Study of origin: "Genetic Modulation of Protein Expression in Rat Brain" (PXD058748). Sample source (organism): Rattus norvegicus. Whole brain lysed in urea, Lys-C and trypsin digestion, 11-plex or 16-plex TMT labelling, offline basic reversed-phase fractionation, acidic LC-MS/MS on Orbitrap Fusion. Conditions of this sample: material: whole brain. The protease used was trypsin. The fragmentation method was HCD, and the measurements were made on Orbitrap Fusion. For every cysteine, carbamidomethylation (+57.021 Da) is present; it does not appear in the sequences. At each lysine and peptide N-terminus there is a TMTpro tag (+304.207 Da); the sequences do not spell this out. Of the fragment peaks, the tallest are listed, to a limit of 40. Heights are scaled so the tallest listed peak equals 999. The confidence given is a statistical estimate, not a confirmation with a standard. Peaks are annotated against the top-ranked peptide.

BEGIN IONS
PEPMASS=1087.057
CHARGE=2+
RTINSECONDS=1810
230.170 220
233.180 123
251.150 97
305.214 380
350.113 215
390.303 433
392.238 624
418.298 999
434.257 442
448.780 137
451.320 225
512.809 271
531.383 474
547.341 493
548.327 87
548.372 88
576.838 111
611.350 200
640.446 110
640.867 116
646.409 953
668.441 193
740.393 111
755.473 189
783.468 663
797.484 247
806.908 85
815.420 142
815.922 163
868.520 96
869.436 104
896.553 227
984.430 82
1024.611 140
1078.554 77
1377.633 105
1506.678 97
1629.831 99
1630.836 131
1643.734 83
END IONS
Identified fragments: y1+ +K (451.320), y2+ +C (611.350), y3+ +E (740.393), y4+ +E (869.436), b1+ +I (418.298), b2+ +I (531.383), b3+ +H (668.441), b4+ +E (797.484), b5+ +A (868.520), a1+ (390.303), a3+ (640.446), precursor-NH3++ (1078.554), cleaved tag (305.214)
Peptide: IIHEAGYSEEECK
Match probability: 0.99
Modified residues: only the fixed ones; Formula: C82[13C]14H151N19[15N]4O31S; Matched intensity: 37%; Cleavages seen: 9 of 12; Observed mass: 2172.099 Da